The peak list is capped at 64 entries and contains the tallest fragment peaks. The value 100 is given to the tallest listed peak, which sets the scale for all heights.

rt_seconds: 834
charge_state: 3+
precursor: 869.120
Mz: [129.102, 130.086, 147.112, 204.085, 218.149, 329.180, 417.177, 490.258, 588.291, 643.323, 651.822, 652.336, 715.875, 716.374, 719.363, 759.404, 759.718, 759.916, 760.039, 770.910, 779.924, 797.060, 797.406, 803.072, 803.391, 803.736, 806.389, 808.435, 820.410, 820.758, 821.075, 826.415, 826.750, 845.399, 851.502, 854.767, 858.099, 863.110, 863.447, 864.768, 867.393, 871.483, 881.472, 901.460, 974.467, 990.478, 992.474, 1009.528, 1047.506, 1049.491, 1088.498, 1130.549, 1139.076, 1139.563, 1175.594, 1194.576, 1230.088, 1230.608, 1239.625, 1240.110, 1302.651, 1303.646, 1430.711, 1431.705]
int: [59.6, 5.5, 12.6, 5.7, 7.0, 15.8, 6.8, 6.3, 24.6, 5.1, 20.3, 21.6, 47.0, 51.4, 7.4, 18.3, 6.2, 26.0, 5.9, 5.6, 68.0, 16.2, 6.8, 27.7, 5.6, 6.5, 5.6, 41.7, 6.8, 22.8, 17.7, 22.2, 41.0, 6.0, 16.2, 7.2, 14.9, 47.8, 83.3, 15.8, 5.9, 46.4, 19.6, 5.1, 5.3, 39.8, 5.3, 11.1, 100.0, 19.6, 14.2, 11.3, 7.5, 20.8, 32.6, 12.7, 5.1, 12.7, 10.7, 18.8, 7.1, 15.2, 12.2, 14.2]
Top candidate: KAESGDKEKDTLKKGPSSTGASGQAK, 99%
Mods: none
Monoisotopic mass: 2604.3355 Da
Source protein: SAFB-like transcription modulator (SLTM, Q9NWH9)
Residues: 327-352
Protein's organism: Homo sapiens
Neutral mass: 2604.338 Da
Residues whose order the peaks leave open: A2-E3, S4-D6, K7-E8, K9-D10, T11-L12, P16-S17, T19-A21, S22-G23
Peaks accounted for: 129.102 y1-H2O, 130.086 y1-NH3, 147.112 y1, 218.149 y2, 329.180 b3, 490.258 y5, 588.291 y13²⁺, 643.323 b12-NH3²⁺, 651.822 b12²⁺, 652.336 y14²⁺, 715.875 b13²⁺, 716.374 b13²⁺ isotope, 719.363 y8, 759.404 y16²⁺, 759.718 y23³⁺, 770.910 b14-H2O²⁺, 779.924 b14²⁺, 806.389 y9, 808.435 b15²⁺, 826.415 y25³⁺, 826.750 y25³⁺ isotope, 845.399 b8, 863.110 p-H2O³⁺, 863.447 p-NH3³⁺, 990.478 y11, 1009.528 y20²⁺, 1047.506 y12, 1088.498 b10, 1130.549 b23²⁺, 1139.076 y23²⁺, 1175.594 y13, 1194.576 b24²⁺, 1230.608 y25-NH3²⁺, 1302.651 b12, 1430.711 b13, 1431.705 b13 isotope

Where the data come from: The sample derives from Homo sapiens. Digestion protease: trypsin. Spectra were acquired by HCD fragmentation.